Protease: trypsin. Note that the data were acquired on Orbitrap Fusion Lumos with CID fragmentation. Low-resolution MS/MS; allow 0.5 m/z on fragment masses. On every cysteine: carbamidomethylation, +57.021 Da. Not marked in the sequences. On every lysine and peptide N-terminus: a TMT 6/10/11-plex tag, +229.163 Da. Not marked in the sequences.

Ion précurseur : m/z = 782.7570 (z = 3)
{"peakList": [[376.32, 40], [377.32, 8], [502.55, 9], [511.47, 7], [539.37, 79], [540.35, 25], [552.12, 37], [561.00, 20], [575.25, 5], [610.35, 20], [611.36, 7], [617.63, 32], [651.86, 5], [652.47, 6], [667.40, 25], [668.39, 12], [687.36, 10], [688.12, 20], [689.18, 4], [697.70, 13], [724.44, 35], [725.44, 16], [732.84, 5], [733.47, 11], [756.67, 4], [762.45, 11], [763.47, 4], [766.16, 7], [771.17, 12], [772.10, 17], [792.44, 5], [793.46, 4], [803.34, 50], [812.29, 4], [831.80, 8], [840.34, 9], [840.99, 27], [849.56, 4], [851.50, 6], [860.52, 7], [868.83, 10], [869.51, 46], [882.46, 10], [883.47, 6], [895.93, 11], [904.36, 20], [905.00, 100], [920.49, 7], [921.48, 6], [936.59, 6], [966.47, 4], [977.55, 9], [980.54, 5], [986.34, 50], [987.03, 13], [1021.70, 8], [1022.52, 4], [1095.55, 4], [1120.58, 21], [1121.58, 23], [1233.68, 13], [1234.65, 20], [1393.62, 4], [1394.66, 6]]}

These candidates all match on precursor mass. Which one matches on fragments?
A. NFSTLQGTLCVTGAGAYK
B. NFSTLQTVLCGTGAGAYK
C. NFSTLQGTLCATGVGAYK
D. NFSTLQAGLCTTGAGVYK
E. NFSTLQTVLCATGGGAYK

NFSTLQTVLCATGGGAYK, option E. Totals of matched b and y ions: 7 for A, 10 for B, 8 for C, 5 for D and 12 for E.

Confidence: very strong
Peak identities: 376.32 = y1, 377.32 = y1 M+1, 539.37 = y2, 540.35 = y2 M+1, 561.00 = b8²⁺, 610.35 = y3, 611.36 = y3 M+1, 617.63 = b9²⁺, 667.40 = y4, 668.39 = y4 M+1, 697.70 = b10²⁺, 724.44 = y5, 725.44 = y5 M+1, 732.84 = b11²⁺, 792.44 = b5, 840.34 = b14²⁺, 868.83 = b15²⁺, 882.46 = y7, 883.47 = y7 M+1, 895.93 = b16-H2O²⁺ or b16-NH3²⁺, 904.36 = b16²⁺, 920.49 = b6, 936.59 = y8-NH3, 986.34 = b17²⁺, 1021.70 = b7, 1022.52 = b7 M+1, 1095.55 = y9-H2O, 1120.58 = b8, 1233.68 = b9, 1393.62 = b10